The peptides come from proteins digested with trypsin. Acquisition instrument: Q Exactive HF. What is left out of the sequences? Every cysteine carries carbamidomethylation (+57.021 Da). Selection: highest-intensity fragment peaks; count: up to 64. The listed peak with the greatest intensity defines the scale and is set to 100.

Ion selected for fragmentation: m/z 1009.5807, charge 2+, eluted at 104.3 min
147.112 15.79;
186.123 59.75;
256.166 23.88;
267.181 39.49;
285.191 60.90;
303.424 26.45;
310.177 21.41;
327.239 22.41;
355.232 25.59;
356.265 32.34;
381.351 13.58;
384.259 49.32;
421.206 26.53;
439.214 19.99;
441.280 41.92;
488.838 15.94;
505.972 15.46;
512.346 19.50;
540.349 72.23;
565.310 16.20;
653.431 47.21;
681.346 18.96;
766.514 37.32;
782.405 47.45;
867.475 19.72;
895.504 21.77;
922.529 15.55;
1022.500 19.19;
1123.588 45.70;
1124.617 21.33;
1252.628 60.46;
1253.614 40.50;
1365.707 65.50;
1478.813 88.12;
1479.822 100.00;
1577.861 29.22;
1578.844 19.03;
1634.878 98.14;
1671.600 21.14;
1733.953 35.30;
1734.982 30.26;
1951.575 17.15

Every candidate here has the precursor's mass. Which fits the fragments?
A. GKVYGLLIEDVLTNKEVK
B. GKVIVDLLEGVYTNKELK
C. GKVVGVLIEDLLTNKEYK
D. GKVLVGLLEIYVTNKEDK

C - GKVVGVLIEDLLTNKEYK.

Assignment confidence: secure, 99%
Interpreted peaks:
147.112	y1
310.177	y2
439.214	y3
681.346	y5
782.405	y6
895.504	y7
1123.588	y9
1252.628	y10
1365.707	y11
1478.813	y12
1577.861	y13
1634.878	y14
1733.953	y15
867.475	y15++
186.123	b2
285.191	b3
384.259	b4
441.280	b5
540.349	b6
653.431	b7
766.514	b8
421.206	y3-H2O
267.181	b3-H2O
356.265	a4
256.166	internal VVG
327.239	internal KVV
355.232	internal VVGV
1479.822	y12 isotope